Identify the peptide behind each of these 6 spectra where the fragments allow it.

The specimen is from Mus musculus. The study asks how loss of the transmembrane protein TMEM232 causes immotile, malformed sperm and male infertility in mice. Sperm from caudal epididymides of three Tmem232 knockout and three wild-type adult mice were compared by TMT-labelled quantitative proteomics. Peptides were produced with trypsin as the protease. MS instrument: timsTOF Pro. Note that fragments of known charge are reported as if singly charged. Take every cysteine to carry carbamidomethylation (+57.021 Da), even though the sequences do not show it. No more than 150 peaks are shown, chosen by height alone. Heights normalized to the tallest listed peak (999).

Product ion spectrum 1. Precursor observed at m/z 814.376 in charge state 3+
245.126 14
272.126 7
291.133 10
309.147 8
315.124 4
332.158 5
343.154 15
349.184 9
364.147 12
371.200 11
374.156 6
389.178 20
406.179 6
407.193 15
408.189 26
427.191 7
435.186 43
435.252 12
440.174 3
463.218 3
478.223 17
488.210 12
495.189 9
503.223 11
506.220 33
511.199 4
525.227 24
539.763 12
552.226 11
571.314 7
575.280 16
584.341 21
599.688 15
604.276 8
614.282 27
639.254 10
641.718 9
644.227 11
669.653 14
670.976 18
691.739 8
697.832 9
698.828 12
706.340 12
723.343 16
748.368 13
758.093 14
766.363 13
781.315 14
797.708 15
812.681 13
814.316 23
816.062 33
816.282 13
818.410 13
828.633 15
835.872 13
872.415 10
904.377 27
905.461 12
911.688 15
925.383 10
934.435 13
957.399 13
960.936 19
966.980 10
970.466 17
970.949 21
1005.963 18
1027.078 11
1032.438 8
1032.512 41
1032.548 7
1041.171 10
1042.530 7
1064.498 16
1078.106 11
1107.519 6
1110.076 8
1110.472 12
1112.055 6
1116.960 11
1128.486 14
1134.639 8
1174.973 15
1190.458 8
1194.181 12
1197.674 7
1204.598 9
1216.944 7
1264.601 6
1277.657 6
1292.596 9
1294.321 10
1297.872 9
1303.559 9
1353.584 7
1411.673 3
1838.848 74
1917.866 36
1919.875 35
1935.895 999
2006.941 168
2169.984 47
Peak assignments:
| m/z | ion |
|---|---|
| 584.341 | y6 |
| 1032.512 | y10 |
| 1411.673 | y13 |
| 706.340 | y13++ |
| 835.872 | y16++ |
| 1838.848 | y18 |
| 1935.895 | y19 |
| 2006.941 | y20 |
| 2169.984 | y21 |
| 272.126 | b3 |
| 435.186 | b4 |
| 506.220 | b5 |
| 697.832 | y13-NH3++ |
| 1917.866 | y19-H2O |
| 488.210 | b5-H2O |
| 407.193 | a4 |
| 332.158 | int(YAP) |
| 406.179 | int(NHPG) |
| 495.189 | int(N[Deamidated]QNH) |
| 525.227 | int(PPASGN[Deamidated]) |
Match: EAAYAPPASGN[Deamidated]QNHPGMYPVSGPK
Probability: 75%
Other possibilities: EAAYAPPASGNQN[Deamidated]HPGMYPVSGPK 10%

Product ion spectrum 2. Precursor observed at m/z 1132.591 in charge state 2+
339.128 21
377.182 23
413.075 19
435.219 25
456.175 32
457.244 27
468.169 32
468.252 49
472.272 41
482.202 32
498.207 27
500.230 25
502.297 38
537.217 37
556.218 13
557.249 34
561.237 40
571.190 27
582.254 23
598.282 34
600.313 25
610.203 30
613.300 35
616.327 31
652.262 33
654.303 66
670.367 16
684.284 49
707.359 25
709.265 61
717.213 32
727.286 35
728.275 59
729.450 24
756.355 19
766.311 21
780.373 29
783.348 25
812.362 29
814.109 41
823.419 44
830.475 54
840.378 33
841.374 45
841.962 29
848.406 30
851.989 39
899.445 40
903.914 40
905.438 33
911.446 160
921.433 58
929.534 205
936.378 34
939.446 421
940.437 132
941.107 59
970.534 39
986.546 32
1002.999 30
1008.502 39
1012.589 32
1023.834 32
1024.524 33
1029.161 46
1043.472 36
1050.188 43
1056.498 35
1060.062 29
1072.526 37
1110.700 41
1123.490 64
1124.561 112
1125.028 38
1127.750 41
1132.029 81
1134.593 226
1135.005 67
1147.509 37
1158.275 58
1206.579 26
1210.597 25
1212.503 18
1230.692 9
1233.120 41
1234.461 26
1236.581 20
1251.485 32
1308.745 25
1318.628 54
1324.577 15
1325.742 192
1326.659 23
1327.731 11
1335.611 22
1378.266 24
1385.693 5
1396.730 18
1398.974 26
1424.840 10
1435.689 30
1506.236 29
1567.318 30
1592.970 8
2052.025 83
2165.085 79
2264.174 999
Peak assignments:
| m/z | ion |
|---|---|
| 502.297 | y4 |
| 830.475 | y7 |
| 929.534 | y8 |
| 1325.742 | y12 |
| 2052.025 | y20 |
| 2165.085 | y21 |
| 654.303 | b7 |
| 783.348 | b8 |
| 840.378 | b9 |
| 939.446 | b10 |
| 1236.581 | b13 |
| 766.311 | b8-NH3 |
| 921.433 | b10-H2O |
| 1147.509 | b12-H2O |
| 1318.628 | b14-NH3 |
| 911.446 | a10 |
| 2264.174 | precursor |
| 456.175 | int(PDGEG) |
Match: VLN[Deamidated]GPDGEGVPEAVVTLNNQIK
Probability: 85%
Other possibilities: none

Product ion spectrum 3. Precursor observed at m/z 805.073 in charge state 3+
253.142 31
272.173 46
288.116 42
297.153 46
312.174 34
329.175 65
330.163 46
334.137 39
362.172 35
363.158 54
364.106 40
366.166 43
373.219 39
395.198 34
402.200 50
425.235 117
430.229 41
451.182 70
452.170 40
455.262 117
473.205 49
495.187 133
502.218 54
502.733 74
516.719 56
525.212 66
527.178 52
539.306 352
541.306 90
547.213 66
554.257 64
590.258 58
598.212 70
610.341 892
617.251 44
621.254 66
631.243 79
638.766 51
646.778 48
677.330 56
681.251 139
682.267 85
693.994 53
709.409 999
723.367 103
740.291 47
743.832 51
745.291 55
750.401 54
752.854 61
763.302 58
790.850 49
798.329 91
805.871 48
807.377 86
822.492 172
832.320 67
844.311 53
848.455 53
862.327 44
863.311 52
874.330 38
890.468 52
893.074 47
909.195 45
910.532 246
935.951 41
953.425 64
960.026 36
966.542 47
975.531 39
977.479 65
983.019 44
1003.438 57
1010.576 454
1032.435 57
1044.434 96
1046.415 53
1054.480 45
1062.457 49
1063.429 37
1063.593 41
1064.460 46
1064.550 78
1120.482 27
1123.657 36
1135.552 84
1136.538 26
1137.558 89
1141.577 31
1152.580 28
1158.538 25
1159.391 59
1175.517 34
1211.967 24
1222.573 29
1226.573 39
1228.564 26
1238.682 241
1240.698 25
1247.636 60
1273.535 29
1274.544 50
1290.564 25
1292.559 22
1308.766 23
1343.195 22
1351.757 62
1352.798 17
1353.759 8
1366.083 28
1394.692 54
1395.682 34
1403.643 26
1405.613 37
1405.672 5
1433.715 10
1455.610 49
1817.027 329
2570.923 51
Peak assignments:
| m/z | ion |
|---|---|
| 312.174 | y2 |
| 539.306 | y5 |
| 610.341 | y6 |
| 709.409 | y7 |
| 822.492 | y8 |
| 455.262 | y9++ |
| 1010.576 | y10 |
| 1123.657 | y11 |
| 1238.682 | y12 |
| 1351.757 | y13 |
| 288.116 | b3 |
| 451.182 | b4 |
| 598.212 | b5 |
| 862.327 | b7 |
| 1062.457 | b9 |
| 1175.517 | b10 |
| 1290.564 | b11 |
| 1403.643 | b12 |
| 681.251 | b6-H2O |
| 798.329 | b7-CH4SO |
| 844.311 | b7-H2O |
| 1044.434 | b9-H2O |
| 330.163 | int(DIT) |
| 366.166 | int(TYT) |
| 527.178 | int(TDYM[Oxidation]) |
Match: ATDYM[Oxidation]TYTVIDITSLVAGAVHR
Probability: 99%
Other possibilities: none

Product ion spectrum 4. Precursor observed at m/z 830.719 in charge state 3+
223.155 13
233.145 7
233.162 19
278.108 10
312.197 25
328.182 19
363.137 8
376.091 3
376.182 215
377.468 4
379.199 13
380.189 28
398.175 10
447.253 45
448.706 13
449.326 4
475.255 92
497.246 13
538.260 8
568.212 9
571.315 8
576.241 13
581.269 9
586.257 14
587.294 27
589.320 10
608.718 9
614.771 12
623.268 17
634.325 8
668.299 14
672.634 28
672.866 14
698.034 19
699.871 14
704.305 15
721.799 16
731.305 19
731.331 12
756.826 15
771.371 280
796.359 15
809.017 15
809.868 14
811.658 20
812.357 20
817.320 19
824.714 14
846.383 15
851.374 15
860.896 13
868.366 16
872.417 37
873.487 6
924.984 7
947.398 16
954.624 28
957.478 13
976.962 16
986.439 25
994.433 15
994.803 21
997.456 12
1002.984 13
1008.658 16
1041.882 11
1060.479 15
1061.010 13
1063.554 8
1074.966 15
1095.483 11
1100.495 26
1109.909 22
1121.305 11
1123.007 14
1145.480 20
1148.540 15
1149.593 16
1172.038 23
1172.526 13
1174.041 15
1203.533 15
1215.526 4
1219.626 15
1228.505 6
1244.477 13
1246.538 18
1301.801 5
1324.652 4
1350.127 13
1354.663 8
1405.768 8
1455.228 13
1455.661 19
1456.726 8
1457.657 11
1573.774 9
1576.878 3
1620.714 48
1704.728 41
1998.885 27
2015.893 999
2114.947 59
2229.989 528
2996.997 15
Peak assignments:
| m/z | ion |
|---|---|
| 587.294 | y5 |
| 771.371 | y7 |
| 872.417 | y8 |
| 1704.728 | y14 |
| 2015.893 | y17 |
| 2114.947 | y18 |
| 2229.989 | y19 |
| 1172.038 | y20++ |
| 376.182 | b3 |
| 475.255 | b4 |
| 1455.661 | b12 |
| 1998.885 | y17-NH3 |
| 233.162 | a2 |
| 824.714 | precursor-H2O+++ |
Match: FIDVPTLCEMLNYTPSPSNNR and a sodium ion in place of a proton (+21.982 Da), position not fixed by the fragments
Probability: 40%
Other possibilities: none

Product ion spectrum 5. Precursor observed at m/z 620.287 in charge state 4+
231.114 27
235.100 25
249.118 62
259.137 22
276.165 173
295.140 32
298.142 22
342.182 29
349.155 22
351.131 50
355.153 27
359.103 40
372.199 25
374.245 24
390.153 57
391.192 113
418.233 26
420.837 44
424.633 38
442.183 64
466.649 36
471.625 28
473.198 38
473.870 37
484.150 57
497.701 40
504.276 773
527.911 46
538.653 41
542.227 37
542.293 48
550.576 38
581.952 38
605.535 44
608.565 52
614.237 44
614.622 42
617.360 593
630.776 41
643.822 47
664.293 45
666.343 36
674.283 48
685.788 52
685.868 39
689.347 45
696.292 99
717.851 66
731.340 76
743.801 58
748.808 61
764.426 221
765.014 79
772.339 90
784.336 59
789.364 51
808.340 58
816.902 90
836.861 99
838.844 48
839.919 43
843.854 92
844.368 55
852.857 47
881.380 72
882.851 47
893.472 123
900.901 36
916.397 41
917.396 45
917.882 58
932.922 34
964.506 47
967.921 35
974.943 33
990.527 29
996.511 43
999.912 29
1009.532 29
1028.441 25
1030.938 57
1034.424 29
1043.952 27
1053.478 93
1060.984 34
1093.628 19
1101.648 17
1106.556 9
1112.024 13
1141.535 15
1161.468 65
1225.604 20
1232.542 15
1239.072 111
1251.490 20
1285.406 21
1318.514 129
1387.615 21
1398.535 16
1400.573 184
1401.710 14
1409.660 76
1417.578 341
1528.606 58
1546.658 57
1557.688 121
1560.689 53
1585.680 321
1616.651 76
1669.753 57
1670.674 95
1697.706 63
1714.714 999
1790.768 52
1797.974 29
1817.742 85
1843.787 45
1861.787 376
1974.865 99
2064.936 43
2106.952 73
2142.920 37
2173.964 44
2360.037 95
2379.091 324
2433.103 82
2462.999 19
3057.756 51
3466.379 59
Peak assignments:
| m/z | ion |
|---|---|
| 276.165 | y2 |
| 391.192 | y3 |
| 504.276 | y4 |
| 617.360 | y5 |
| 764.426 | y6 |
| 893.472 | y7 |
| 964.506 | y8 |
| 816.902 | y14++ |
| 2106.952 | y18 |
| 2379.091 | y21 |
| 542.293 | b6 |
| 1417.578 | b13 |
| 473.198 | b13+++ |
| 1585.680 | b15 |
| 1714.714 | b16 |
| 1861.787 | b17 |
| 1974.865 | b18 |
| 259.137 | y2-NH3 |
| 748.808 | b14-H2O++ |
| 784.336 | b15-H2O++ |
| 1843.787 | b17-H2O |
| 374.245 | int(FII) |
Match: VSGQGLHEGHTFEPAEFIIDTR plus a calcium ion in place of two protons (+37.947 Da), site not determined
Probability: 90%
Other possibilities: none

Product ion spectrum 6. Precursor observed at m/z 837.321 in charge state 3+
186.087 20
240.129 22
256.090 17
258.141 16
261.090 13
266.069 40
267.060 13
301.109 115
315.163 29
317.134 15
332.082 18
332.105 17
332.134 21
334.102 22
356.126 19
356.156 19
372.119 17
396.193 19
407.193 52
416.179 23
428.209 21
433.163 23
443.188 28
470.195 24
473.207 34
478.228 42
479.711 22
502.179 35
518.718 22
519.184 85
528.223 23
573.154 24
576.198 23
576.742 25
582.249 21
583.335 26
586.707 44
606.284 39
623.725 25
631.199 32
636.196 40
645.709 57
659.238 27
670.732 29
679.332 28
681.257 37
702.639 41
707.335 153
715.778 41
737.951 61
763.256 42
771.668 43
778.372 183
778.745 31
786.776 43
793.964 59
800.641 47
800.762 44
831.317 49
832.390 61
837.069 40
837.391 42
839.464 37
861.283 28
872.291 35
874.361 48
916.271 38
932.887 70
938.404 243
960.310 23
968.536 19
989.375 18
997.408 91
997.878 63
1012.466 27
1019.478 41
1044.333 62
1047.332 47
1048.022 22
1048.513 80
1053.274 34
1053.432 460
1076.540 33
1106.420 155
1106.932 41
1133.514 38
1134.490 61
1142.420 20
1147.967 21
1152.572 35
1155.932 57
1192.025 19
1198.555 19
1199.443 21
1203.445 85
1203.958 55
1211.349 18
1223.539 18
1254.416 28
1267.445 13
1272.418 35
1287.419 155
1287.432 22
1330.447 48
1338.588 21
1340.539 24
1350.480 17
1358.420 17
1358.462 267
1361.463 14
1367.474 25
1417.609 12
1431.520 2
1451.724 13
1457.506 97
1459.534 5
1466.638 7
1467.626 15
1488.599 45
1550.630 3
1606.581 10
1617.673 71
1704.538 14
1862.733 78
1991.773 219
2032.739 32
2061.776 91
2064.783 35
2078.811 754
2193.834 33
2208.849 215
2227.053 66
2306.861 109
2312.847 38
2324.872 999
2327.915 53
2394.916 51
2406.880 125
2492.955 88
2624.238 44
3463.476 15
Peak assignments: no assignments
Match: none found